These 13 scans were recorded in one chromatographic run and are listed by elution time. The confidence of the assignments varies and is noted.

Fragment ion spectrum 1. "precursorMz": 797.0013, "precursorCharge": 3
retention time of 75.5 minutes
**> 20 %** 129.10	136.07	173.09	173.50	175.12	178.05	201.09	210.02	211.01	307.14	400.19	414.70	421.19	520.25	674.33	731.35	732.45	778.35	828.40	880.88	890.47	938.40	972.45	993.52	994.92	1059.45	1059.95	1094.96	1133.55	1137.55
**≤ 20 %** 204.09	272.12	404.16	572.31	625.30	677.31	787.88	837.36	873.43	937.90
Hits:
#1 AEAENNSGVESSGYGSPGPTWDR with a sodium ion in place of a proton (+21.982 Da); the site is not settled: 90%
Annotation: [(175.12, "y1 +R"), (674.33, "y5"), (731.35, "y6 +G"), (828.40, "y7 +P"), (414.70, "y7^2"), (972.45, "y9 +GS"), (837.36, "y16^2"), (880.88, "y17^2 +S"), (937.90, "y18^2 +N"), (994.92, "y19^2 +N"), (1059.45, "y20^2 +E"), (1094.96, "y21^2 +A"), (201.09, "b2 +AE"), (272.12, "b3 +A"), (173.09, "a2"), (136.07, "immonium Y"), (938.40, "y18^2 isotope"), (1059.95, "y20^2 isotope")]

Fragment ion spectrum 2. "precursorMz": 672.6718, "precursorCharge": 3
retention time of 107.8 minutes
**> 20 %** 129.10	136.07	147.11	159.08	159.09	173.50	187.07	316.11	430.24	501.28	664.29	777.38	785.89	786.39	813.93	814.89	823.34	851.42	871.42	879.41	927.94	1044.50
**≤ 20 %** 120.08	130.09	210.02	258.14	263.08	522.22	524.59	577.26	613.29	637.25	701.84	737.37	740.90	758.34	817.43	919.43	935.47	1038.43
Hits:
#1 C[+39.9949]FVFDRPTHDKELLQK: 40%
Annotation: [(147.11, "y1 +K"), (813.93, "y13^2"), (758.34, "b12^2"), (814.89, "b13^2 +L"), (871.42, "b14^2 +L"), (935.47, "b15^2 +Q"), (129.10, "y1-H2O"), (130.09, "y1-NH3"), (258.14, "y2-NH3"), (263.08, "a2"), (120.08, "immonium F")]

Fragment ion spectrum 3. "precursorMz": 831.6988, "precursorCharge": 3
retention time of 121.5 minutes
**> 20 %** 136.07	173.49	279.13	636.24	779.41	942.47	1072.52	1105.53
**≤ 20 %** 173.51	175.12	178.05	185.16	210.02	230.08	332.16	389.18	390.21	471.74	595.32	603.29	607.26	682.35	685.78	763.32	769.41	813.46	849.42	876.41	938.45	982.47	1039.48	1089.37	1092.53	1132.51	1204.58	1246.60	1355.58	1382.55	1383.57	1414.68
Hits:
#1 NDGEDSYGTQVTVYYPSGLSYR, carrying a sodium ion in place of a proton (+21.982 Da) at an undetermined site: 40%
Annotation: [(175.12, "y1 +R"), (595.32, "y5"), (682.35, "y6 +S"), (779.41, "y7 +P"), (390.21, "y7^2"), (942.47, "y8 +Y"), (471.74, "y8^2"), (1105.53, "y9 +Y"), (1039.48, "y18^2"), (1132.51, "y20^2 +GE"), (230.08, "b2 +ND"), (1089.37, "b10"), (136.07, "immonium Y")]

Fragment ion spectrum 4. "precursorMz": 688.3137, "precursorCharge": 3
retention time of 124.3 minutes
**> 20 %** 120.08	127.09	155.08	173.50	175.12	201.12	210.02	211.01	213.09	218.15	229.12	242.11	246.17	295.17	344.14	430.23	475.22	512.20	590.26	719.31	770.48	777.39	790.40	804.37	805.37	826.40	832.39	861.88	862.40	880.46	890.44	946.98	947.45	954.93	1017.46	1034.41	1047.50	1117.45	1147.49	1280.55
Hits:
#1 GPSVDVEVPDVDLEC[+57.0215]PDAK with a sodium ion in place of a proton (+21.982 Da) (unlocalised): 90%
Annotation: [(218.15, "y2 +AK"), (430.23, "y4 +PD"), (590.26, "y5 +C[+57.0215]"), (719.31, "y6 +E"), (832.39, "y7 +L"), (1280.55, "y11"), (804.37, "y14^2 +VEV"), (861.88, "y15^2 +D"), (954.93, "y17^2 +SV"), (155.08, "b2 +GP"), (242.11, "b3 +S"), (1017.46, "b10"), (201.12, "y2-NH3"), (127.09, "a2"), (344.14, "internal DVE")]

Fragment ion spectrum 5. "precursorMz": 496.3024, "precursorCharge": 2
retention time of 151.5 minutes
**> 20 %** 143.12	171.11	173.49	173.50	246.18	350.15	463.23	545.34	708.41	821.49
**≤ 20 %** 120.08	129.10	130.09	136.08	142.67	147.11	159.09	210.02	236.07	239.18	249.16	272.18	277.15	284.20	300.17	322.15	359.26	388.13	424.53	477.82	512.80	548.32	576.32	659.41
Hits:
#1 GLLYWIVK: 99%
Mass error: +0.0 ppm
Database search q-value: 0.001
Peptide ends: one end was not made by the enzyme
Order not fixed by the main ion series: G1-L2
Annotation: [(147.11, "y1 +K"), (246.18, "y2 +V"), (359.26, "y3 +I"), (545.34, "y4 +W"), (708.41, "y5 +Y"), (821.49, "y6 +L"), (171.11, "b2 +GL"), (284.20, "b3 +L"), (129.10, "y1-H2O"), (130.09, "y1-NH3"), (143.12, "a2"), (249.16, "internal LY-CO"), (272.18, "internal WI-CO"), (277.15, "internal LY"), (300.17, "internal WI"), (322.15, "internal YW-CO"), (350.15, "internal YW"), (463.23, "internal LYW"), (576.32, "internal LLYW"), (136.08, "immonium Y"), (159.09, "immonium W")]

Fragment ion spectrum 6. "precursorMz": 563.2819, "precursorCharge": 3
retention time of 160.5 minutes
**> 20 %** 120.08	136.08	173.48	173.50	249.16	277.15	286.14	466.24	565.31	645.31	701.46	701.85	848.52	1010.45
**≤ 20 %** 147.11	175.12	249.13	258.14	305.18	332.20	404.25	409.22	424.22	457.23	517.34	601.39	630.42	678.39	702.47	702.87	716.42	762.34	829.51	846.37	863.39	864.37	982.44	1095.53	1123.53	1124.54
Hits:
#1 DGLLPEDTFIVGYAR, carrying a sodium ion in place of a proton (+21.982 Da) at an undetermined site: 90%
Annotation: [(175.12, "y1 +R"), (409.22, "y3 +YA"), (466.24, "y4 +G"), (565.31, "y5 +V"), (678.39, "y6 +I"), (645.31, "y11^2"), (701.85, "y12^2 +L"), (286.14, "b3 +DGL"), (1010.45, "b9"), (1123.53, "b10 +I"), (258.14, "a3"), (1095.53, "a10"), (120.08, "immonium F"), (136.08, "immonium Y")]

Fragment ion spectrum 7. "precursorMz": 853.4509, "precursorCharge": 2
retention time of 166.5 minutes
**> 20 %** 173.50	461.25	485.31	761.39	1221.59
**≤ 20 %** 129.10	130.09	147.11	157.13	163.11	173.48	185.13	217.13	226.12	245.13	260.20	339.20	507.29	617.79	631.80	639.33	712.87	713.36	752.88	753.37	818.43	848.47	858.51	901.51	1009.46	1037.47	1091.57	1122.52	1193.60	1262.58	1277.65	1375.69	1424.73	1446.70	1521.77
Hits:
#1 ALPFWNEEIVPQIK + a sodium ion in place of a proton (+21.982 Da) (site open): 90%
Annotation: [(147.11, "y1 +K"), (260.20, "y2 +I"), (485.31, "y4 +PQ"), (848.47, "y7 +E[+21.9819]IV"), (1091.57, "y9 +NE"), (1277.65, "y10 +W"), (639.33, "y10^2"), (1424.73, "y11 +F"), (712.87, "y11^2"), (1521.77, "y12 +P"), (761.39, "y12^2"), (185.13, "b2 +AL"), (1122.52, "b9"), (1221.59, "b10 +V"), (1446.70, "b12 +PQ"), (129.10, "y1-H2O"), (130.09, "y1-NH3"), (752.88, "y12-NH3^2"), (157.13, "a2"), (1193.60, "a10"), (217.13, "internal PF-CO"), (226.12, "internal PQ"), (245.13, "internal PF"), (339.20, "internal PQI")]

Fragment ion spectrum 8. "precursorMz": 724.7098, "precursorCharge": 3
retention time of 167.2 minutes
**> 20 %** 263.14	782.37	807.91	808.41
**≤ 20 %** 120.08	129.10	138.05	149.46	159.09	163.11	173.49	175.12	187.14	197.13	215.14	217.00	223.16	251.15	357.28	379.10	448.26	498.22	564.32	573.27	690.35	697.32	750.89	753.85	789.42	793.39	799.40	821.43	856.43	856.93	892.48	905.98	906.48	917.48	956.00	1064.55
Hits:
#1 HISC[+57.0215]PLLILHAEDDPVVPF: 90%
Mass error: -0.4 ppm
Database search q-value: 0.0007
Peptide ends: one end was not made by the enzyme
Order not fixed by the main ion series: H1-I2, S3-C4, P5-L7, I8-D14, P18-F19
Annotation: [(263.14, "y2 +PF"), (251.15, "b2 +HI"), (498.22, "b4 +SC[+57.0215]"), (821.43, "b7 +PLL"), (807.91, "b14^2"), (856.43, "b15^2 +P"), (905.98, "b16^2 +V"), (690.35, "b6-H2O"), (223.16, "a2"), (197.13, "internal PV"), (120.08, "immonium F"), (808.41, "b14^2 isotope"), (856.93, "b15^2 isotope"), (906.48, "b16^2 isotope")]

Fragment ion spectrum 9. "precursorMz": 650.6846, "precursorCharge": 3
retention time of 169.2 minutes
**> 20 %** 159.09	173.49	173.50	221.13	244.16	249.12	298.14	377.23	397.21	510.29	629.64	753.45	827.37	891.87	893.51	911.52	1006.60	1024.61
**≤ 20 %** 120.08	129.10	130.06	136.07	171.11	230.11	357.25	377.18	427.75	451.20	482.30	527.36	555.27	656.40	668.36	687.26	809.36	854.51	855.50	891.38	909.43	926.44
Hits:
#1 TFQTYWVLGTPQ[+0.9840]AVLPK: 99%
Mass error: +1.1 ppm
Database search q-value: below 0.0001
Order not fixed by the main ion series: T1-F2, T4-W6, A13-V14, P16-K17
Annotation: [(244.16, "y2 +PK"), (357.25, "y3 +L"), (527.36, "y5 +AV"), (656.40, "y6 +Q[+0.9840]"), (753.45, "y7 +P"), (377.23, "y7^2"), (854.51, "y8 +T"), (427.75, "y8^2"), (911.52, "y9 +G"), (1024.61, "y10 +L"), (249.12, "b2 +TF"), (377.18, "b3 +Q"), (827.37, "b6 +TYW"), (926.44, "b7 +V"), (129.10, "y1-H2O"), (893.51, "y9-H2O"), (1006.60, "y10-H2O"), (809.36, "b6-H2O"), (909.43, "b7-NH3"), (221.13, "a2"), (171.11, "internal LG"), (230.11, "internal QT"), (298.14, "internal PQ[+0.9840]A"), (397.21, "internal PQ[+0.9840]AV"), (451.20, "internal TYW"), (510.29, "internal PQ[+0.9840]AVL"), (120.08, "immonium F"), (136.07, "immonium Y"), (159.09, "immonium W")]

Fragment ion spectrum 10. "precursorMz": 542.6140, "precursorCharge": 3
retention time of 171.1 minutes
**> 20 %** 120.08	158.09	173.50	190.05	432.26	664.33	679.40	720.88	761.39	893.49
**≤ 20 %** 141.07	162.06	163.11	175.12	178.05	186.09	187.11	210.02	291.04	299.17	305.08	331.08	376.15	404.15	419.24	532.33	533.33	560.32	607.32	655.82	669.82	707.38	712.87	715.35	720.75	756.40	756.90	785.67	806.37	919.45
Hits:
#1 NAINIEELFQGISR, carrying a sodium ion in place of a proton (+21.982 Da) at an undetermined site: 90%
Annotation: [(175.12, "y1 +R"), (432.26, "y4 +GIS"), (560.32, "y5 +Q"), (707.38, "y6 +F"), (607.32, "y10^2"), (664.33, "y11^2 +N"), (720.88, "y12^2 +I"), (756.40, "y13^2 +A"), (186.09, "b2 +NA"), (299.17, "b3 +I"), (806.37, "b7"), (919.45, "b8 +L"), (655.82, "y11-NH3^2"), (158.09, "a2"), (120.08, "immonium F"), (756.90, "y13^2 isotope")]

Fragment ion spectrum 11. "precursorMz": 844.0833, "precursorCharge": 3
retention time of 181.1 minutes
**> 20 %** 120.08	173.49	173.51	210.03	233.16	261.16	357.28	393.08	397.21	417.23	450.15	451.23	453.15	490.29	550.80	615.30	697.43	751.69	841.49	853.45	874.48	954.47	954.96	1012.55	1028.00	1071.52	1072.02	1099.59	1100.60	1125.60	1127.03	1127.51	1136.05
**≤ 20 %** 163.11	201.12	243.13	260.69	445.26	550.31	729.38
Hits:
#1 LFQSFSDALIDGDPQAALEELTK + a sodium ion in place of a proton (+21.982 Da) (site open): 40%
Annotation: [(490.29, "y4"), (874.48, "y8"), (1099.59, "y10 +PQ"), (550.31, "y10^2"), (853.45, "y16^2"), (954.47, "y18^2 +SD"), (1028.00, "y19^2 +F"), (1071.52, "y20^2 +S"), (261.16, "b2 +LF"), (1127.03, "y21-NH3^2"), (233.16, "a2"), (120.08, "immonium F"), (1072.02, "y20^2 isotope"), (1100.60, "y10 isotope")]

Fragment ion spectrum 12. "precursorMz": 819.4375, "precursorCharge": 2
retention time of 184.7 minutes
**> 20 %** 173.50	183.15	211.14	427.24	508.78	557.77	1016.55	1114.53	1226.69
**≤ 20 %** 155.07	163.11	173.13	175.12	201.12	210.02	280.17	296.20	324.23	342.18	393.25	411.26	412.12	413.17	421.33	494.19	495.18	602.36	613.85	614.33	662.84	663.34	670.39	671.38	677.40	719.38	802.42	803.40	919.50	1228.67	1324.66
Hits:
#1 ISLPLPTFS[+79.9663]SLNLR: 85%
#2 ISLPLPT[+79.9663]FSSLNLR: 10%
#3 ISLPLPTFSS[+79.9663]LNLR: 5%
Mass error: +0.9 ppm
Order not fixed by the main ion series: I1-S2, P6-S9, S10-L13
Annotation under the best match: [(175.12, "y1 +R"), (602.36, "y5"), (1114.53, "y9"), (557.77, "y9^2"), (1324.66, "y11 +PL"), (662.84, "y11^2"), (719.38, "y12^2 +L"), (201.12, "b2 +IS"), (411.26, "b4 +LP"), (671.38, "y6-H3PO4"), (919.50, "y8-H3PO4"), (1016.55, "y9-H3PO4"), (508.78, "y9-H3PO4^2"), (1226.69, "y11-H3PO4"), (613.85, "y11-H3PO4^2"), (670.39, "y12-H3PO4^2"), (296.20, "b3-H2O"), (393.25, "b4-H2O"), (173.13, "a2"), (183.15, "internal LP-CO"), (211.14, "internal LP"), (324.23, "internal LPL"), (663.34, "y11^2 isotope")]

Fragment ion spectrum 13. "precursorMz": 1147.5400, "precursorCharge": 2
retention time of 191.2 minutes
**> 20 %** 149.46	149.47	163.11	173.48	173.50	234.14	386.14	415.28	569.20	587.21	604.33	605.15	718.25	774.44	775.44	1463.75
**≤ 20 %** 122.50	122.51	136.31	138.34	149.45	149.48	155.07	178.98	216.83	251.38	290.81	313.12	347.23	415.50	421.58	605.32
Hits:
#1 C[+39.9949]IESNMLTDMTLQGIEQISK: 40%
Annotation: [(234.14, "y2 +SK"), (347.23, "y3 +I"), (604.33, "y5 +EQ"), (774.44, "y7 +GI"), (1463.75, "y13"), (386.14, "b3 +C[+39.9949]IE"), (587.21, "b5 +SN"), (718.25, "b6 +M"), (569.20, "b5-H2O")]

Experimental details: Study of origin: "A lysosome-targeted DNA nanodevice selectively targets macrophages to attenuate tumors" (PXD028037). The analysed material came from Mus musculus. Cells lysed in 4% sodium deoxycholate, reduced with DTT, alkylated with iodoacetamide, trypsin digested overnight, SDC removed by TFA precipitation, desalted on Oasis HLB µElution plate; LC-MS/MS on Orbitrap Fusion Lumos. Proteins were digested with trypsin. Spectra were acquired by HCD fragmentation; the instrument was Orbitrap Fusion Lumos.